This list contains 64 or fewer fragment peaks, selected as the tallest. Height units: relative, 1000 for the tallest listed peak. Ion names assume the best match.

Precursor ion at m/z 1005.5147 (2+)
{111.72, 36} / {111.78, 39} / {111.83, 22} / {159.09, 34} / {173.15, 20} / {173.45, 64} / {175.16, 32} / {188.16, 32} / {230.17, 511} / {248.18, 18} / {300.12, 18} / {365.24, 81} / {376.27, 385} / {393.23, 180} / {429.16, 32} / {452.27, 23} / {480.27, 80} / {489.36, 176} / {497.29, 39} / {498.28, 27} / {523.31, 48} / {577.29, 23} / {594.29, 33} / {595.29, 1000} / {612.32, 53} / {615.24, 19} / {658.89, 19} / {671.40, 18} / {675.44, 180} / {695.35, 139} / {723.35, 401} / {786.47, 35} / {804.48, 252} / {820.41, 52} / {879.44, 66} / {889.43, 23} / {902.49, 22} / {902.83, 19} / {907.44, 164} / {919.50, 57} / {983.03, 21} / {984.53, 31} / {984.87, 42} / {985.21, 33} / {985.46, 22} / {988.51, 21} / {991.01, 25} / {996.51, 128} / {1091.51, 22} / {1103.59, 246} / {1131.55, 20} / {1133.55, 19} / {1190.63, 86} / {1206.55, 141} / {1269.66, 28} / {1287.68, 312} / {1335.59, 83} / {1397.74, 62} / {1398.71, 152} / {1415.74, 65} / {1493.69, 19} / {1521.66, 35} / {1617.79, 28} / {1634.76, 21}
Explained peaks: 376.27 y1; 489.36 y2; 675.44 y3; 804.48 y4; 919.50 y5; 1103.59 y7; 1190.63 y8; 1287.68 y9; 1415.74 y10; 1617.79 y12; 393.23 b1; 480.27 b2; 595.29 b3; 723.35 b4; 907.44 b6; 1206.55 b9; 1335.59 b10; 1521.66 b11; 1634.76 b12; 786.47 y4-H2O; 1269.66 y9-H2O; 1397.74 y10-H2O; 1398.71 y10-NH3; 577.29 b3-H2O; 889.43 b6-H2O; 365.24 a1; 452.27 a2; 695.35 a4; 879.44 a6; 996.51 parent-H2O^2; 300.12 internal PSD; 429.16 internal PSDE; 615.24 internal PSDEW; 159.09 imm W; 230.17 cleaved tag
Candidates, best first:
1) (tmt)-YSDQPSPSDEWLK(tmt)	0.99
Calculated mass: 2009.0148 Da | Precursor mass error: +0.0 ppm | Share of listed intensity explained: 86%

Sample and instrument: Sample source (organism): Arabidopsis thaliana. Conditions of this sample: material: seedling. The digestion used trypsin. The spectra come from Q Exactive, and fragmentation was by HCD.